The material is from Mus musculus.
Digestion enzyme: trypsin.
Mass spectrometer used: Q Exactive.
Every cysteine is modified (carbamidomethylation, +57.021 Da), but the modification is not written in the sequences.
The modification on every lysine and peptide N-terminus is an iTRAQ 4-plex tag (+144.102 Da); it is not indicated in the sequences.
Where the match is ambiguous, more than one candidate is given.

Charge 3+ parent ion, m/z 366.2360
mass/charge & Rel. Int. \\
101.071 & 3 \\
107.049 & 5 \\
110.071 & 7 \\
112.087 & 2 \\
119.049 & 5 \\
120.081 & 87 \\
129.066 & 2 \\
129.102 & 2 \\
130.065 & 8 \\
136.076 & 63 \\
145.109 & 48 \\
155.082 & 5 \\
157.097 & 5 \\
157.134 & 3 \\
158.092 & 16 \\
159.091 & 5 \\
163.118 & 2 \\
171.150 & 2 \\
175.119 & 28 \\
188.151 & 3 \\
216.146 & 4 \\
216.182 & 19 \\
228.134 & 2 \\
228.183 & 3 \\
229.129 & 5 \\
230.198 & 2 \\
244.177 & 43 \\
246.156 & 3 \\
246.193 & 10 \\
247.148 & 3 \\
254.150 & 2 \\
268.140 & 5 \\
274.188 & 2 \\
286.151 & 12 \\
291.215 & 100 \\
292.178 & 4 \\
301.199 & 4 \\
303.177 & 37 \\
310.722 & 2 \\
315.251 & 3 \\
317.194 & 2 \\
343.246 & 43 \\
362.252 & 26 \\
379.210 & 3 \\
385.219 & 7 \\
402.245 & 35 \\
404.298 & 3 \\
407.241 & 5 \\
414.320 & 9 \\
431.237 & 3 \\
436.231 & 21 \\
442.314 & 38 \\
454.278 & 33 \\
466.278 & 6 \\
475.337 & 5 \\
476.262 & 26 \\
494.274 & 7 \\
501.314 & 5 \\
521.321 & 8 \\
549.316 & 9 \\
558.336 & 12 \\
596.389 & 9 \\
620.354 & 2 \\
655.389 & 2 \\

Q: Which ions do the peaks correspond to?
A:
- 145.109: intact tag
- 343.246: b2
- 244.177: b1
- 442.314: b3
- 303.177: y3
- 402.245: y4
- 175.119: y1
- 216.182: a1
- 158.092: y1-NH3
- 286.151: y3-NH3
- 558.336: y6
- 596.389: b5
- 414.320: a3
- 385.219: y4-NH3
- 229.129: y2-NH3
- 501.314: y5
- 246.156: y2
- 315.251: a2
- 254.150: internal VPG
- 655.389: y7
- 112.087: Imm-R-NH3
- 228.134: internal VGA

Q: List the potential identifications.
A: VVVPGVVGAR - 0.99

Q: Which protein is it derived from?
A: Sulfite oxidase, mitochondrial (Suox, Q8R086), residues 368 to 377.

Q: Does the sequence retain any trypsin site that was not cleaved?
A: Zero missed sites.